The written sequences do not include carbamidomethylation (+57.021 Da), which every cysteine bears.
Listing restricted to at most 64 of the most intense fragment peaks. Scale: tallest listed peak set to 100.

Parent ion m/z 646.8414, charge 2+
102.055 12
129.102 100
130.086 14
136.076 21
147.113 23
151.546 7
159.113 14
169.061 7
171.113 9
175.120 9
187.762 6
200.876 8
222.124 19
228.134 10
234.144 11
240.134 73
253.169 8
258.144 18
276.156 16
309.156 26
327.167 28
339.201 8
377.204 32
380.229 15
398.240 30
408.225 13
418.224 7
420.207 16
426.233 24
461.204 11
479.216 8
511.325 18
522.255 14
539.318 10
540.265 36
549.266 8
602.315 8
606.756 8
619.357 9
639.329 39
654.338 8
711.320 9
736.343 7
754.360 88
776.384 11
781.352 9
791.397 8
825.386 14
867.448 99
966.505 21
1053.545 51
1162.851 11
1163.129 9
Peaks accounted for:
147.113: y1
276.156: y2
377.204: y3
540.265: y4
639.329: y5
754.360: y6
867.448: y7
966.505: y8
1053.545: y9
240.134: b2
327.167: b3
426.233: b4
539.318: b5
654.338: b6
129.102: y1-H2O
130.086: y1-NH3
258.144: y2-H2O
522.255: y4-H2O
736.343: y6-H2O
222.124: b2-H2O
309.156: b3-H2O
408.225: b4-H2O
398.240: a4
511.325: a5
479.216: int DVYT
102.055: imm. E
136.076: imm. Y
Best match: [-17.0265]-QKSVIDVYTEK
Estimated confidence: very high, 99%
Modified residues: cyclisation to pyroglutamate on the N-terminus
Elemental formula: C58H93N13O20
Theoretical neutral mass: 1291.6660 Da
Precursor mass error: +1.8 ppm
Bond coverage: 9 of 10
Organism: Saccharomyces cerevisiae
Order not fixed by the main ion series: Q1-K2

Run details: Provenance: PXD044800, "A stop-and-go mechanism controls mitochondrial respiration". The sample under study is from Saccharomyces cerevisiae. Experimental condition: material: mitochondria. Proteins were subjected to digestion with trypsin. Instrument used: Orbitrap Exploris 480.